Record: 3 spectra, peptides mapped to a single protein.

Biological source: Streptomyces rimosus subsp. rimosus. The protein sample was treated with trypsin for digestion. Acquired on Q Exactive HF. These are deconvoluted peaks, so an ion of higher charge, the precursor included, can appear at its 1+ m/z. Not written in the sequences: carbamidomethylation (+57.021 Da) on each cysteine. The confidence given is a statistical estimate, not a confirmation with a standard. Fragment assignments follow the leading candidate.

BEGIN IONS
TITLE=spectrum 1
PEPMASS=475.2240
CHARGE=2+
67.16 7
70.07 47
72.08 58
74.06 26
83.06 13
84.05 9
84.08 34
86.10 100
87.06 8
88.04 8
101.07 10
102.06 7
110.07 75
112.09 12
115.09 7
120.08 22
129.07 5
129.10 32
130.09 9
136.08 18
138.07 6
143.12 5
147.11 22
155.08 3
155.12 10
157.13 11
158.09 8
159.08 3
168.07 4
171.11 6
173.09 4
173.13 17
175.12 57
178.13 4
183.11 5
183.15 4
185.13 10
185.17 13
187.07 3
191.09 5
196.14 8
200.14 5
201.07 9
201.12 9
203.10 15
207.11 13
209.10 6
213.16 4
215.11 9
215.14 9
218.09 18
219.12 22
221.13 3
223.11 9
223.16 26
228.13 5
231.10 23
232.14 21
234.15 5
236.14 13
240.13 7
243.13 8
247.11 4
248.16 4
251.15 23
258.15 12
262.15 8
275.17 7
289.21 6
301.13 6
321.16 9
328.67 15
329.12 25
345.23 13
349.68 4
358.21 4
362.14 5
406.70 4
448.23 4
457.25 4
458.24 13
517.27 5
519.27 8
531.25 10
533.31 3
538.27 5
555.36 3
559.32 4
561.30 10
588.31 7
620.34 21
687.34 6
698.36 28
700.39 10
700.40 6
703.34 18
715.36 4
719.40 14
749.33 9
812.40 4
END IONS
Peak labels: 72.08 imm V; 86.10 imm L/I; 88.04 imm D; 112.09 imm R-NH3; 158.09 y1-NH3; 175.12 y1; 183.11 b2-CH4SO; 215.11 y2-NH3; 219.12 a2; 232.14 y2; 247.11 b2; 345.23 y3; 362.14 b3; 517.27 y5; 588.31 y6; 703.34 y7
Matches:
  M(+15.99)VDAGDIGR: 0.99

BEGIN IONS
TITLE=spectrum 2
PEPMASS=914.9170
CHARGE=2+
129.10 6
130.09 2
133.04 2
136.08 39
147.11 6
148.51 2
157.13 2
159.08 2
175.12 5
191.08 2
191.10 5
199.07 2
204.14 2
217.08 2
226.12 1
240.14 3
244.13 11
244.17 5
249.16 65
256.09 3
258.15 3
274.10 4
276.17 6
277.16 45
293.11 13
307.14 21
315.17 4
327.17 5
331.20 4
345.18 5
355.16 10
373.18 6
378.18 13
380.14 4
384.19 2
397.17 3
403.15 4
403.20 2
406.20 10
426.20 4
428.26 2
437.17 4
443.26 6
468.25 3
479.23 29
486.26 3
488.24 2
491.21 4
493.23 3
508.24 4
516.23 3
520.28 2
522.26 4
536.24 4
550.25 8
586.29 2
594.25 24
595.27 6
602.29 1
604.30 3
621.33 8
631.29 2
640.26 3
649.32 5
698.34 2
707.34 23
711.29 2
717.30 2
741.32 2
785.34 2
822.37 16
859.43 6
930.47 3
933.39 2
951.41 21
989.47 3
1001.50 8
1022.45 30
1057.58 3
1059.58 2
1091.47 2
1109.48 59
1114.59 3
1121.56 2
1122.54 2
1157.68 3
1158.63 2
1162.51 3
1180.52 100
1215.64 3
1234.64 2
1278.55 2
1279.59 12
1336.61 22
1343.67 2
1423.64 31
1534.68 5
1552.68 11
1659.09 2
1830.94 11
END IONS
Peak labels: 129.10 y1-H2O; 130.09 y1-NH3; 133.04 imm C(cam); 136.08 imm Y; 147.11 y1; 159.08 int. AS; 199.07 int. ES-H2O; 217.08 int. ES; 226.12 int. SGV-H2O; 240.14 int. VAS-H2O; 244.13 int. SGV; 249.16 a2; 256.09 int. ESG-H2O; 258.15 int. VAS; 274.10 int. ESG; 277.16 b2; 293.11 int. YE; 307.14 y2; 315.17 int. SGVA; 373.18 int. ESGV; 378.18 y3; 380.14 int. YES; 403.15 int. SAED; 406.20 b3; 437.17 int. YESG; 479.23 y4; 493.23 b4; 522.26 a5; 550.25 b5; 594.25 y5; 621.33 a6; 631.29 y12-H2O++; 649.32 b6; 707.34 y6; 822.37 y7; 933.39 y8-H2O; 951.41 y8; 1022.45 y9; 1091.47 y10-H2O; 1109.48 y10; 1162.51 y11-H2O; 1180.52 y11; 1279.59 y12; 1336.61 y13; 1423.64 y14; 1534.68 y15-H2O; 1552.68 y15
Matches:
  LYESGVASAEDIDTACK: 0.99

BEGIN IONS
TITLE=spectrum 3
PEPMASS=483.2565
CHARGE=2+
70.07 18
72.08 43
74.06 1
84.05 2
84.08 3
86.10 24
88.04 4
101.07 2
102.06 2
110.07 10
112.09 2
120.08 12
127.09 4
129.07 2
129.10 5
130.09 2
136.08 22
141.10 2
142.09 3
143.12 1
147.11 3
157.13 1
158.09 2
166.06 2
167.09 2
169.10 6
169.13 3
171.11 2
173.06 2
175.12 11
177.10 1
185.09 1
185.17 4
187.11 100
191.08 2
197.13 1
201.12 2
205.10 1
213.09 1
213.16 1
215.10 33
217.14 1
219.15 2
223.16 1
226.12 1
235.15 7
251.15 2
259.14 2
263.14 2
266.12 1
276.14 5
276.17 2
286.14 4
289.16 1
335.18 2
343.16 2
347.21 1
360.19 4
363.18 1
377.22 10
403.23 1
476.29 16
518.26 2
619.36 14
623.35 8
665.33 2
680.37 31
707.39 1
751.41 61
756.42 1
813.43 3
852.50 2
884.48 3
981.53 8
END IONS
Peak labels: 72.08 imm V; 74.06 imm T; 88.04 a1; 101.07 int. AG-CO; 112.09 imm R-NH3; 120.08 imm F; 129.07 int. AG; 143.12 int. VA-CO; 158.09 y1-NH3; 171.11 int. VA; 175.12 y1; 177.10 int. GF-CO; 187.11 a2; 201.12 int. VT; 205.10 int. GF; 215.10 b2; 259.14 y2-NH3; 276.14 int. AGF; 276.17 y2; 286.14 b3; 343.16 b4; 360.19 y3-NH3; 377.22 y3; 476.29 y4; 623.35 y5; 680.37 y6; 751.41 y7
Matches:
  DVAGFVTTR: 0.99

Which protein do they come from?
3-hydroxybutyryl-CoA dehydrogenase (fadB2, A0ABY3YYU1).

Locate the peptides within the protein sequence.
DVAGFVTTR (183-191), LYESGVASAEDIDTACK (203-219), MVDAGDIGR (265-273).

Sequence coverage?
Covered residues: 35/282 (12%).